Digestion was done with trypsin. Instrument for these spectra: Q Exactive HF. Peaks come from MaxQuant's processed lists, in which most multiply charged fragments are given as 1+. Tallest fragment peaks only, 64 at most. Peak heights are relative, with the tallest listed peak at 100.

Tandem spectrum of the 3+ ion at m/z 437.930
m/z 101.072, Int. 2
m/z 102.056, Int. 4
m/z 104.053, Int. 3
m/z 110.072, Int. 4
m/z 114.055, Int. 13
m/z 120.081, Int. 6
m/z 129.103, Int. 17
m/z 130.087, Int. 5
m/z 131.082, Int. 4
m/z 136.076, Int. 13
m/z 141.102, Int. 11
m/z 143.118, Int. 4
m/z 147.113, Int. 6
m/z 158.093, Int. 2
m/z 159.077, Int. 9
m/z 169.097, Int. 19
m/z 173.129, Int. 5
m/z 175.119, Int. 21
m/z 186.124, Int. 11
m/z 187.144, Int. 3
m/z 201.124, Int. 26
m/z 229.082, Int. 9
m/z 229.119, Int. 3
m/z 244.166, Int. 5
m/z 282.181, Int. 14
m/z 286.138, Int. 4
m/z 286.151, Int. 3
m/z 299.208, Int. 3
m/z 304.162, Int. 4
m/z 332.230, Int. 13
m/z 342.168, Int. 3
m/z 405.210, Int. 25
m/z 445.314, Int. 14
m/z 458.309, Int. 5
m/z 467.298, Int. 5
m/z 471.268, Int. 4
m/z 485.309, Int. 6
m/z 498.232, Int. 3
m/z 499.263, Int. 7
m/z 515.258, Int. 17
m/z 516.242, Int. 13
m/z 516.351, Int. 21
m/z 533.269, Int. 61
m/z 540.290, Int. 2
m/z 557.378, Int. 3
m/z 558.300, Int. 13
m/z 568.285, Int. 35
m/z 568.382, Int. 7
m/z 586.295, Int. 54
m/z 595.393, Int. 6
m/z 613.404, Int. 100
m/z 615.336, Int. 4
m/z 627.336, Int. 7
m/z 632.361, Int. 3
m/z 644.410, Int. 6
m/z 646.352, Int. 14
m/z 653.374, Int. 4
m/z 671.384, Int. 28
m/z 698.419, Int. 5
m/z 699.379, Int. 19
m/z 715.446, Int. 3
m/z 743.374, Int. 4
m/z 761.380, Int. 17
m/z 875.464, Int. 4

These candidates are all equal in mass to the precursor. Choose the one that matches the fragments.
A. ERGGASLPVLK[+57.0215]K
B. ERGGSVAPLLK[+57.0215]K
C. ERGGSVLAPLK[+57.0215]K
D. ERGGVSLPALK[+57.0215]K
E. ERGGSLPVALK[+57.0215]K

(D)
Count the b and y ions that match: 5 for A, 6 for B, 8 for C, 10 for D and 6 for E.

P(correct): 0.90
Interpreted peaks: 102.056 [a1]; 129.103 [y1-H2O]; 130.087 [y1-NH3]; 147.113 [y1]; 282.181 [internal LPA]; 286.151 [b2]; 332.230 [y2]; 445.314 [y3]; 467.298 [internal PALK[+57.0215]]; 471.268 [a5]; 485.309 [y9^2]; 499.263 [b5]; 516.351 [y4]; 558.300 [a6]; 568.285 [b6-H2O]; 586.295 [b6]; 613.404 [y5]; 671.384 [a7]; 699.379 [b7]